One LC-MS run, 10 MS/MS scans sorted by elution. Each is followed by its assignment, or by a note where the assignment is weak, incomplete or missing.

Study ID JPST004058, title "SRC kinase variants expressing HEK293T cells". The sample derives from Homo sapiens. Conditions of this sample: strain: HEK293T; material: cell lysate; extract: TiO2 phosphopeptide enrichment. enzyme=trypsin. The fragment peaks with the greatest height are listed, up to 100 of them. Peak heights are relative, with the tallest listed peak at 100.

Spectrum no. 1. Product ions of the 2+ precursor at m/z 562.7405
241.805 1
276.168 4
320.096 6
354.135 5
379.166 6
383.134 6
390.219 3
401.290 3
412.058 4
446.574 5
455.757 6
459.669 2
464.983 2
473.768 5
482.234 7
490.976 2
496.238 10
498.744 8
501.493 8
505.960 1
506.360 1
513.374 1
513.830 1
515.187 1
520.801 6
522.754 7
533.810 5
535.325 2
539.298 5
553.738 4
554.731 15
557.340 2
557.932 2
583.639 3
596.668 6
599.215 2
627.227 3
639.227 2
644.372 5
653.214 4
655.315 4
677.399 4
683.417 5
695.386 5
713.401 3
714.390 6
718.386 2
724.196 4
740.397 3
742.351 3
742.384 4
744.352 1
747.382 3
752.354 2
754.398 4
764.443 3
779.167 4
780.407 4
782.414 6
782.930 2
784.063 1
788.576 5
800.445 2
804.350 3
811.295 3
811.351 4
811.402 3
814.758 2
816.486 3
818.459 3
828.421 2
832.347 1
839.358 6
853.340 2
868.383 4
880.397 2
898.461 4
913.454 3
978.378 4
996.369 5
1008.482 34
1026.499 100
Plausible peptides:
1) KS(ph)SSSS(ph)LLR [long shot, 30%]
2) KS(ph)SSS(ph)SLLR [long shot, 25%]
3) KSS(ph)SSS(ph)LLR [long shot, 15%]
4) KSS(ph)SS(ph)SLLR [long shot, 10%]
5) another sequence or form [long shot, 20%]
The doubt is over which residue is modified.
Taxon: Homo sapiens; Precursor neutral mass: 1123.466 Da
Fragment annotation for the leading candidate:
m/z 383.134: b3
m/z 401.290: y3
m/z 553.738: precursor-H2O(2+)
m/z 557.340: y5-H3PO4
m/z 644.372: y6-H3PO4
m/z 655.315: y5
m/z 724.196: b6
m/z 742.351: y6
m/z 978.378: y8-H2O
m/z 996.369: y8

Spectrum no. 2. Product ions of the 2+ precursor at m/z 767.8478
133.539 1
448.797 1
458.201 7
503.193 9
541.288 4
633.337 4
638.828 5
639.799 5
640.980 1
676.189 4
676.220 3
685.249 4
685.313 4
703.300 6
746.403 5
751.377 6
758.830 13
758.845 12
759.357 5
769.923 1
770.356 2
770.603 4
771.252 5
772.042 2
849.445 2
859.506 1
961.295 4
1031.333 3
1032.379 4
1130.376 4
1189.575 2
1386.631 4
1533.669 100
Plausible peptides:
1) EESSY(ph)ILESNRK [very likely, 85%]
2) another sequence or form [long shot, 15%]
Explained intensity: 12%; Bond coverage: 3 of 11; Taxon: Homo sapiens; Precursor neutral mass: 1533.681 Da
Fragment annotation:
m/z 633.337: y5
m/z 676.189: b5
m/z 758.845: precursor-H2O(2+)
m/z 771.252: b6-H2O
m/z 859.506: y7
m/z 1189.575: y9

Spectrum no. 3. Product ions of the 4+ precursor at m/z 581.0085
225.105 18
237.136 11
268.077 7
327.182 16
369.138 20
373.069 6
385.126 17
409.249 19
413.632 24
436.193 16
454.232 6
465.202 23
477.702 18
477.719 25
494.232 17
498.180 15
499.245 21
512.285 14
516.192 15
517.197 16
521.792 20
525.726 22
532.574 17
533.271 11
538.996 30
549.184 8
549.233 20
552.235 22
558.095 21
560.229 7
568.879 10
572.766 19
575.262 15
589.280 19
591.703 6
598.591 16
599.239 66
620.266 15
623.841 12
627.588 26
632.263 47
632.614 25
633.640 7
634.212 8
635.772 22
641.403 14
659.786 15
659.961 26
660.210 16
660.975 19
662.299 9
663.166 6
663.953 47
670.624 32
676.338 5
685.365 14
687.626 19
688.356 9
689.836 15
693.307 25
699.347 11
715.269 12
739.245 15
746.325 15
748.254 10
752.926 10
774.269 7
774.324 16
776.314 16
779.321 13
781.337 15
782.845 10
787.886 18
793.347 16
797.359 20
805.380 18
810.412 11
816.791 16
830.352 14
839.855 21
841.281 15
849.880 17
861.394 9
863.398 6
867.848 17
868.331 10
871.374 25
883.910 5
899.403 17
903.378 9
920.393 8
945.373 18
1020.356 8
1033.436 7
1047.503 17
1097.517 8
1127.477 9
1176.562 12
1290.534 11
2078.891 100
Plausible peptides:
1) IWQGEDTC(cam)IC(cam)VGVGFS(ph)EKR [toss-up, 55%]
2) another sequence or form [toss-up, 45%]
Precursor neutral mass: 2320.005 Da
Fragment annotation:
m/z 746.325: y5
m/z 805.380: y14-H3PO4(2+)
m/z 830.352: b7

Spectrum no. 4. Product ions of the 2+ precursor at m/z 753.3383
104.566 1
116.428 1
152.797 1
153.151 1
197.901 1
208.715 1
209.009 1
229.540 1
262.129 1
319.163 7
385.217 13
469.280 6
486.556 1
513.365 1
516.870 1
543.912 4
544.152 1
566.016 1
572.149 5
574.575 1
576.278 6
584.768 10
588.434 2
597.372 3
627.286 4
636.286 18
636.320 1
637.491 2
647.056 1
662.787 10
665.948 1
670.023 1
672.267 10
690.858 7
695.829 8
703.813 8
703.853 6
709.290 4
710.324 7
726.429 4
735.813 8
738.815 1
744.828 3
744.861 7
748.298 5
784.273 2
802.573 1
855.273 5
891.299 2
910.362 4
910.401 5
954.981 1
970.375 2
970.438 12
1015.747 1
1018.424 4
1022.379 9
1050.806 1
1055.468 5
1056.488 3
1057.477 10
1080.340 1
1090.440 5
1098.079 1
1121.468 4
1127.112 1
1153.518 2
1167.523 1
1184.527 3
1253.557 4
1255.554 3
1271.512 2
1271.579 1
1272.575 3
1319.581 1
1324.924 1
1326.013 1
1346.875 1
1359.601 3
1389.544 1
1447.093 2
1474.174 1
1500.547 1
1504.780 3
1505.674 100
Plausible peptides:
1) SFSQSY(ph)ELVTHK [very likely, 95%]
Explained intensity: 41%; Bond coverage: 6 of 11; Taxon: Homo sapiens; Precursor neutral mass: 1504.662 Da
Fragment annotation:
m/z 385.217: y3
m/z 597.372: y5
m/z 627.286: y10-H2O(2+)
m/z 636.286: y10(2+)
m/z 744.828: precursor-NH3(2+)
m/z 891.299: b7-H2O
m/z 1022.379: b8
m/z 1056.488: y8
m/z 1121.468: b9
m/z 1167.523: y9-NH3
m/z 1184.527: y9
m/z 1253.557: y10-H2O
m/z 1271.579: y10
m/z 1505.674: precursor

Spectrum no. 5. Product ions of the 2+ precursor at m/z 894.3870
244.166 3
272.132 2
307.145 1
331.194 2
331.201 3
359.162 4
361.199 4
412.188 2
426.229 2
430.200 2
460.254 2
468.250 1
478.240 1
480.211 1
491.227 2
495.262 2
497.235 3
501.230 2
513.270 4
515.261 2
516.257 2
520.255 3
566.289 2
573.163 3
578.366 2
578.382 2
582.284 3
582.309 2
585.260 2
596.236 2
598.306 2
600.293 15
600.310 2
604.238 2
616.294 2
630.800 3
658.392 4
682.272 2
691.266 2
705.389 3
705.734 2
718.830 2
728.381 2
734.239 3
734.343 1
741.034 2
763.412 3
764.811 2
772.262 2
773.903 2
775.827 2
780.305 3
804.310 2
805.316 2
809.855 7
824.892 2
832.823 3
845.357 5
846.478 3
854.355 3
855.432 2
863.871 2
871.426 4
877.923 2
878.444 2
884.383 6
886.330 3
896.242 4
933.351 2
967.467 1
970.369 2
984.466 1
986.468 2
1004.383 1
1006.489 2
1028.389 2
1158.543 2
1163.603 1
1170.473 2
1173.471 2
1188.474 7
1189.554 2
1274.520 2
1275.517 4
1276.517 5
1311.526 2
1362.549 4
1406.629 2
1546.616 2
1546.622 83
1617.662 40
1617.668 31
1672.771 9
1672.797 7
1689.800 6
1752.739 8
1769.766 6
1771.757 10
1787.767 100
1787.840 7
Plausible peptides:
1) VAAPSSSPSAEAEY(ph)WR [near certain, 99%]
Explained intensity: 54%; Bond coverage: 10 of 15; Taxon: Homo sapiens; Precursor neutral mass: 1786.759 Da
Fragment annotation:
m/z 361.199: y2
m/z 426.229: b5
m/z 495.262: b6-H2O
m/z 513.270: b6
m/z 573.163: EAEY(ph) internal
m/z 582.284: b7-H2O
m/z 600.293: b7
m/z 604.238: y3
m/z 764.811: y13-H2O(2+)
m/z 804.310: y5
m/z 855.432: b10
m/z 933.351: y6
m/z 984.466: b11
m/z 1004.383: y7
m/z 1170.473: y9-H2O
m/z 1188.474: y9
m/z 1275.517: y10
m/z 1276.517: y10 isotope
m/z 1362.549: y11
m/z 1546.622: y13
m/z 1617.662: y14
m/z 1787.767: precursor

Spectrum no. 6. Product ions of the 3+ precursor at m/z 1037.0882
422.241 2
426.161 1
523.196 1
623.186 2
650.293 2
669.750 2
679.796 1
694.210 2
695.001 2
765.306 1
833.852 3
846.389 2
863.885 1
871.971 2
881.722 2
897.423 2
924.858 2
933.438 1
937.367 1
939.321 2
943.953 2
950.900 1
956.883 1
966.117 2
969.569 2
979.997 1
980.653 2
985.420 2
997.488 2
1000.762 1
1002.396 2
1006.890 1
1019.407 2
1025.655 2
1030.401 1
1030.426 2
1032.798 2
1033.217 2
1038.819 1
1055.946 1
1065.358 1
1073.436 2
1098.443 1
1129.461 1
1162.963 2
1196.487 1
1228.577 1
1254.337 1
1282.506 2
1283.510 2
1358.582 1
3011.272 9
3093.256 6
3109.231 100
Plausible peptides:
1) SIDTESQGSSHFS(ph)PPDDIGSAESNC(cam)NYK [toss-up, 45%]
2) SIDTES(ph)QGSSHFSPPDDIGSAESNC(cam)NYK [long shot, 20%]
3) SIDTESQGS(ph)SHFSPPDDIGSAESNC(cam)NYK [long shot, 15%]
4) SIDTESQGSS(ph)HFSPPDDIGSAESNC(cam)NYK [long shot, 10%]
5) another sequence or form [long shot, 10%]
The doubt is over which residue is modified.
Taxon: Homo sapiens; Precursor neutral mass: 3108.243 Da
Fragment annotation for the leading candidate:
m/z 833.852: y15(2+)
m/z 1019.407: b19(2+)
m/z 1098.443: b21(2+)
m/z 1162.963: b22(2+)
m/z 1282.506: y23(2+)
m/z 3109.231: precursor

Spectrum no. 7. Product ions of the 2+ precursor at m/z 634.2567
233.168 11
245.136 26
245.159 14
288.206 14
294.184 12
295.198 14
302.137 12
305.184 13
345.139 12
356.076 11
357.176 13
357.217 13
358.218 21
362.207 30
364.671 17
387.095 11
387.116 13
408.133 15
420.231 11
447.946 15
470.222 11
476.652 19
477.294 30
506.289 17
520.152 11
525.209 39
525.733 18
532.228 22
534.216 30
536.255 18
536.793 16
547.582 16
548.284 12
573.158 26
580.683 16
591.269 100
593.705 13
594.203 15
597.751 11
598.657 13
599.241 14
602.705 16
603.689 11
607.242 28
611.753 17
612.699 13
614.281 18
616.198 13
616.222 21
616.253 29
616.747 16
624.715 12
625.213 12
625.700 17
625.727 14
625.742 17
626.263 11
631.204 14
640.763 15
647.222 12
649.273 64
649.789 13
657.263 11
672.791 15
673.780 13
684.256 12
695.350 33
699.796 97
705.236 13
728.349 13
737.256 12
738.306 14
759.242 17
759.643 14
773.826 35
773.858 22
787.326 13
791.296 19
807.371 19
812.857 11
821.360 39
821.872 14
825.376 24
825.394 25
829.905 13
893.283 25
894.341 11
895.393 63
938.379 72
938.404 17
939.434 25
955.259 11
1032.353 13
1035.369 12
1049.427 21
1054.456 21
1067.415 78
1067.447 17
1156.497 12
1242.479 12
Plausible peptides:
1) AEEY(ph)FQWSK [near certain, 99%]
Explained intensity: 17%; Bond coverage: 5 of 8; Taxon: Homo sapiens; Precursor neutral mass: 1266.499 Da
Fragment annotation:
m/z 302.137: a3
m/z 420.231: y3
m/z 525.209: y7-H2O(2+)
m/z 534.216: y7(2+)
m/z 548.284: y4
m/z 573.158: b4
m/z 625.742: precursor-NH3(2+)
m/z 695.350: y5
m/z 938.379: y6
m/z 1049.427: y7-H2O
m/z 1067.415: y7

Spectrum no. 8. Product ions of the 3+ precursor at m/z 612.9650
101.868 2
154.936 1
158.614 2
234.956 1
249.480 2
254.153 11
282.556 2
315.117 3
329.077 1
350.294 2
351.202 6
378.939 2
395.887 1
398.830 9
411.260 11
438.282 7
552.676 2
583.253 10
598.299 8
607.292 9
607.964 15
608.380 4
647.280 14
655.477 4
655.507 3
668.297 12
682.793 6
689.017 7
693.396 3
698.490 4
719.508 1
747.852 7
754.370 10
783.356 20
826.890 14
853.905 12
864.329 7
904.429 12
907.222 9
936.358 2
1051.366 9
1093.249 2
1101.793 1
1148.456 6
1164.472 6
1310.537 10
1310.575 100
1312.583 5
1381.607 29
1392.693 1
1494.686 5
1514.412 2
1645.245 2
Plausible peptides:
1) LASALAPSIY(ph)EHEDIK [very likely, 90%]
Explained intensity: 50%; Bond coverage: 5 of 15; Taxon: Homo sapiens; Precursor neutral mass: 1835.873 Da
Fragment annotation:
m/z 254.153: b3-H2O
m/z 607.292: precursor-NH3(3+)
m/z 647.280: y10-NH3(2+)
m/z 682.793: y11-NH3(2+)
m/z 693.396: b8-H2O
m/z 747.852: y12(2+)
m/z 783.356: y13(2+)
m/z 826.890: y14(2+)
m/z 1310.575: y10
m/z 1381.607: y11
m/z 1494.686: y12

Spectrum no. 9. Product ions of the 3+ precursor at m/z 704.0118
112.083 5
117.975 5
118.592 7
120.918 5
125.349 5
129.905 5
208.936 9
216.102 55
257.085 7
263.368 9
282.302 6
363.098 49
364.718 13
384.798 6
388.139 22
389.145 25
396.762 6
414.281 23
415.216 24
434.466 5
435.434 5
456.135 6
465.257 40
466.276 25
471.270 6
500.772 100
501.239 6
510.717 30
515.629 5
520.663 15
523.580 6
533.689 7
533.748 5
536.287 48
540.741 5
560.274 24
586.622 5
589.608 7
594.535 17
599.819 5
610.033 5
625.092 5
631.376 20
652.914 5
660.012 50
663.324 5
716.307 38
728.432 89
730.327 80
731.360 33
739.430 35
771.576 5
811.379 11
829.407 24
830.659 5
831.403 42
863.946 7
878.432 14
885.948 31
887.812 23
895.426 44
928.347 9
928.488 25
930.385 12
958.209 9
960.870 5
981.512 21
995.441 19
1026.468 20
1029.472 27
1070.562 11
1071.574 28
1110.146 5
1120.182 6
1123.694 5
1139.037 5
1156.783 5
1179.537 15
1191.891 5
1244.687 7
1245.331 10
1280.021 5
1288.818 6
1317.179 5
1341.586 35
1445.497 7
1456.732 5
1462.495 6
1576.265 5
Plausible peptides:
1) GAILSEEELAAMS(ph)PTAAAVAK [very likely, 90%]
Explained intensity: 17%; Bond coverage: 4 of 20; Taxon: Homo sapiens; Precursor neutral mass: 2109.014 Da
Fragment annotation:
m/z 364.718: y8(2+)
m/z 540.741: y11-NH3(2+)
m/z 631.376: y7
m/z 728.432: y8
m/z 811.379: b8-H2O
m/z 885.948: y18-H3PO4(2+)
m/z 895.426: y9
m/z 928.488: y10-H3PO4
m/z 1026.468: y10
m/z 1070.562: y12-H3PO4

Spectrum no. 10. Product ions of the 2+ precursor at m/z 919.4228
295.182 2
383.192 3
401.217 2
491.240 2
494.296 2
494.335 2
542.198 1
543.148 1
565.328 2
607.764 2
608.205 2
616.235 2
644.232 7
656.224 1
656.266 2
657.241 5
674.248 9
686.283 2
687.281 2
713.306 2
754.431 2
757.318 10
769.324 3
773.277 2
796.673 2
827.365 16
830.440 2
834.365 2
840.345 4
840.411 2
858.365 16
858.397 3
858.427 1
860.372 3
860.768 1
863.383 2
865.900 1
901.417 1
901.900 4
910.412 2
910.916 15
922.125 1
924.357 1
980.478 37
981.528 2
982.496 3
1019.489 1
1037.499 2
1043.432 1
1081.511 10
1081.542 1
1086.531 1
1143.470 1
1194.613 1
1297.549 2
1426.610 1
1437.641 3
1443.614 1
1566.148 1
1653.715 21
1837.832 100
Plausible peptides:
1) LASEY(ph)LTPEEMVTFK [near certain, 99%]
Explained intensity: 69%; Bond coverage: 7 of 14; Taxon: Homo sapiens; Precursor neutral mass: 1836.831 Da
Fragment annotation:
m/z 383.192: b4-H2O
m/z 494.296: y4
m/z 616.235: a5
m/z 644.232: b5
m/z 757.318: b6
m/z 827.365: y13(2+)
m/z 858.365: b7
m/z 910.412: precursor-H2O(2+)
m/z 910.916: precursor-NH3(2+)
m/z 980.478: y8
m/z 1194.613: y10
m/z 1437.641: y11
m/z 1443.614: b12
m/z 1653.715: y13
m/z 1837.832: precursor